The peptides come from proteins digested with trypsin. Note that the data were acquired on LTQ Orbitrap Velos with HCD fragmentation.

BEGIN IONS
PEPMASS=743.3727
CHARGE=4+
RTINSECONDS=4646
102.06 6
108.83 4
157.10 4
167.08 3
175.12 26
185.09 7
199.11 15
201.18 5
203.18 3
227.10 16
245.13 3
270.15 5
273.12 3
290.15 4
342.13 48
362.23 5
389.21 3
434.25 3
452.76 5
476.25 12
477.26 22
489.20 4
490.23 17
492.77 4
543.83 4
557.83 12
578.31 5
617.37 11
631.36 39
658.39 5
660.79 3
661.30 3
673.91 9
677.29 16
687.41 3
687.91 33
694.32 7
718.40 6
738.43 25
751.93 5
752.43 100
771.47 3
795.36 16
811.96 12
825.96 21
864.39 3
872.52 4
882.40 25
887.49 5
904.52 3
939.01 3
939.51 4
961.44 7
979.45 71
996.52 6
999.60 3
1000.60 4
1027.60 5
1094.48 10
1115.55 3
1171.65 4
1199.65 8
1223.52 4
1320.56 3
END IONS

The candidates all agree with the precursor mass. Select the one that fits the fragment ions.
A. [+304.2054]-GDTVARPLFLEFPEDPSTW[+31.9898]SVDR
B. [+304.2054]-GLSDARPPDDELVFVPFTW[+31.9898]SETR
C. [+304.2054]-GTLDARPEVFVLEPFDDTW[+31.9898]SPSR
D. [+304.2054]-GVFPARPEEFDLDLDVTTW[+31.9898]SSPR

A, i.e. [+304.2054]-GDTVARPLFLEFPEDPSTW[+31.9898]SVDR.

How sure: 0.90
Ions assigned: imm E (102.06), int PS-CO (157.10), int PS-H2O (167.08), y(1)+ (175.12), int PS (185.09), int PE-CO (199.11), int PE (227.10), int FP (245.13), y(2)-NH3+ (273.12), y(2)+ (290.15), int PED (342.13), b(1)+ (362.23), y(3)+ (389.21), b(6)++ (452.76), y(4)+ (476.25), b(2)+ (477.26), int FPED (489.20), y(8)++ (490.23), b(7)-NH3++ (492.77), b(8)++ (557.83), b(3)+ (578.31), b(9)++ (631.36), y(11)++ (660.79), y(11)++ M+1 (661.30), y(5)-NH3+ (677.29), b(10)++ (687.91), y(5)+ (694.32), b(11)++ (752.43), y(6)+ (795.36), b(12)++ (825.96), y(7)-H2O+ (864.39), y(7)+ (882.40), b(6)-NH3+ (887.49), b(6)+ (904.52), b(14)++ (939.01), b(14)++ M+1 (939.51), y(8)-H2O+ (961.44), y(8)+ (979.45), b(15)++ (996.52), y(9)+ (1094.48), y(10)+ (1223.52), y(11)+ (1320.56)